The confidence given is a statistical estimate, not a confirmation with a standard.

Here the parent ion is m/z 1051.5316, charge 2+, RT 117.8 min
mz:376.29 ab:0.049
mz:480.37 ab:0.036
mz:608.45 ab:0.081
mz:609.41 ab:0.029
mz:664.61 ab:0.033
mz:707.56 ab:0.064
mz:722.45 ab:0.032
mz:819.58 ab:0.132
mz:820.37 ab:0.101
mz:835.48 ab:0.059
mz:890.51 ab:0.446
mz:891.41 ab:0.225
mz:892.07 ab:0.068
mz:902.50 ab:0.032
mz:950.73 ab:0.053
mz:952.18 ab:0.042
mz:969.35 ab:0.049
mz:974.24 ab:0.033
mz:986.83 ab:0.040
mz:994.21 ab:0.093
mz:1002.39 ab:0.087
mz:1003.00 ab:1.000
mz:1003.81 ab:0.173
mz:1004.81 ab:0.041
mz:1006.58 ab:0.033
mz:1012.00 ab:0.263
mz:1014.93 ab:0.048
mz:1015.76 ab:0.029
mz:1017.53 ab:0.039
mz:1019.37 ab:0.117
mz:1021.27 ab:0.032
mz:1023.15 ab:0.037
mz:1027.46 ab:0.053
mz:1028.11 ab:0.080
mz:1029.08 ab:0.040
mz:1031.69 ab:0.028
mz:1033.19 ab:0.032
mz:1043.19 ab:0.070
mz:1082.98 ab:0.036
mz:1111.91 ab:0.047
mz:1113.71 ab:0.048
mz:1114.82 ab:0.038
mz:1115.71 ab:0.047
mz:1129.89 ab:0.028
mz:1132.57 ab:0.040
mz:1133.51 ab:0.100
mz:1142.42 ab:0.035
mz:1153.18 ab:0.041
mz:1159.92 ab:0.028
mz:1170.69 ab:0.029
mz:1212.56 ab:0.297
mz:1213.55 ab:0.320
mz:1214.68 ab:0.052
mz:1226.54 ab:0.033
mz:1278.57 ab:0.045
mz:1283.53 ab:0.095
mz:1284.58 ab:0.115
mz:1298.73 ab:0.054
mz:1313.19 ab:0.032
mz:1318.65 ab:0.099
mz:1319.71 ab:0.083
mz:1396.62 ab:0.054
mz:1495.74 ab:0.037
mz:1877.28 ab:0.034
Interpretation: (tmt)-LHQVY(ph)FDAPSC(cam)VK(tmt)
ID confidence: 99%
Chemical formula: C87[13C]8H147N20[15N]2O27PS
Precursor error: +0.6 ppm
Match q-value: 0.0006
Protein: Synaptophysin (Syp, Q62277)
Protein positions: 77-89
Species: Mus musculus
Neutral mass: 2101.049 Da
Order not fixed by the main ion series: L1-H2, Y5-D7, S10-V12
What each peak is: 376.29 -> y(1)+ | 480.37 -> b(2)+ | 608.45 -> b(3)+ | 609.41 -> b(3)+ 13C | 707.56 -> b(4)+ | 722.45 -> y(4)+ | 819.58 -> y(5)+ | 890.51 -> y(6)+ | 891.41 -> y(6)+ 13C | 1212.56 -> b(7)+ | 1283.53 -> b(8)+

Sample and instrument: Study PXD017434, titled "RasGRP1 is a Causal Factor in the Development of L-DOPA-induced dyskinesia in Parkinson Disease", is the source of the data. Sample species: Mus musculus. Striatum lysed in RIPA, acetone precipitated, reduced/alkylated, trypsin digested, TMT labelled and pooled; phosphopeptides enriched with Fe-NTA; nanoLC on PepMap C18 (240 min gradient), Orbitrap Fusion SPS-MS3. Digestion enzyme: trypsin. Instrument: Orbitrap Fusion, CID. Low-resolution MS/MS; allow 0.5 m/z on fragment masses.